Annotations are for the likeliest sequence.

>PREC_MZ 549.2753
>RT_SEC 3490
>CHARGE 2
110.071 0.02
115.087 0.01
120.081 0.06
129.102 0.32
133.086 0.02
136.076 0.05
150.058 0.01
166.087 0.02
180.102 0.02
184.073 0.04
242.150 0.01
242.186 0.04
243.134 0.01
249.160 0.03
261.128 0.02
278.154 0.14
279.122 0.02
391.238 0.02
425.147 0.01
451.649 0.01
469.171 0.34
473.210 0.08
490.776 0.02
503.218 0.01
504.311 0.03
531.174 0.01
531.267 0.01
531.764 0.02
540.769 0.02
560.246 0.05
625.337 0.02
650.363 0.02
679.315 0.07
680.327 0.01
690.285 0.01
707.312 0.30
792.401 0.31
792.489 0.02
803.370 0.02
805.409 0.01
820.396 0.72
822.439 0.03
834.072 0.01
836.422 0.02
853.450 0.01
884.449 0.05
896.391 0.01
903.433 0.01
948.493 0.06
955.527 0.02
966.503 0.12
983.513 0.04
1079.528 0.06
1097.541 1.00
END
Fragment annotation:
ion	m/z
y1	150.058
y2	278.154
y3	391.238
y5	625.337
b4	473.210
b5	560.246
b6	707.312
b7	820.396
b8	948.493
y2-NH3	261.128
b6-NH3	690.285
b7-NH3	803.370
a6	679.315
a7	792.401
prec	1097.541
F immonium	120.081
Best hit: RNSDSFLKM
Assignment confidence: near certain
Modified residues: none
Monoisotopic mass: 1096.5335 Da
Mass error: +2.3 ppm
Explained intensity: 65%
Bond coverage: 5 of 8
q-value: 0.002
Organism: Homo sapiens
Residues the ladder does not order: R1-D4

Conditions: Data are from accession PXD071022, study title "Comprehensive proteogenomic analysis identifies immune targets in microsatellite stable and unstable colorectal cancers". The sample was taken from Homo sapiens. The sample: material: primary tumor tissue (colon); clinical group: colorectal adenocarcinoma; extract: HLA class I peptides (W6/32 immunoprecipitation). Keep in mind that nobody digested this sample with a protease before measuring it. Instrument used: Orbitrap Ascend.